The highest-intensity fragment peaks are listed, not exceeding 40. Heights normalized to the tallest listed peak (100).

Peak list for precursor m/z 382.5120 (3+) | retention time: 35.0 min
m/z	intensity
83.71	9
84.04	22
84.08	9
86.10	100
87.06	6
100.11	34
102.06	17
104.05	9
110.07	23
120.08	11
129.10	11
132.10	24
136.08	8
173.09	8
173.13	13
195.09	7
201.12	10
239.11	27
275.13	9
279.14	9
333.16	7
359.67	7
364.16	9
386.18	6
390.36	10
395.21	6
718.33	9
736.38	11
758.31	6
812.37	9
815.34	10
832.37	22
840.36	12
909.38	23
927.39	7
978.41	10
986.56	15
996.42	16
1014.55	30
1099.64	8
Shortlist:
- THFTESHSSL [very strong]
Mods: none
Chemical formula: C49H72N14O18
Precursor mass error: -0.6 ppm
Explained intensity: 51%
Bond coverage: 5 of 9
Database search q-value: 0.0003
Taxon: Homo sapiens
Precursor neutral mass: 1144.514 Da
Order taken from the database: T1-H2, T4-H7
Interpreted peaks:
132.10: y1
239.11: b2
386.18: b3
840.36: b7
927.39: b8
201.12: y2-H2O
909.38: b8-H2O
996.42: b9-H2O
812.37: a7
84.04: imm(E-H2O)
86.10: imm(L/I)
102.06: imm(E)
110.07: imm(H)
120.08: imm(F)

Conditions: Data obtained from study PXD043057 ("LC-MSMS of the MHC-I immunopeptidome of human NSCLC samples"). Sampled organism(s): Homo sapiens. Experimental condition: material: lung tumor tissue; clinical group: non-small cell lung carcinoma; extract: MHC class I immunoprecipitation (W6/32), eluted peptides. These peptides were analyzed without prior protease digestion. Instrument used: orbitrap.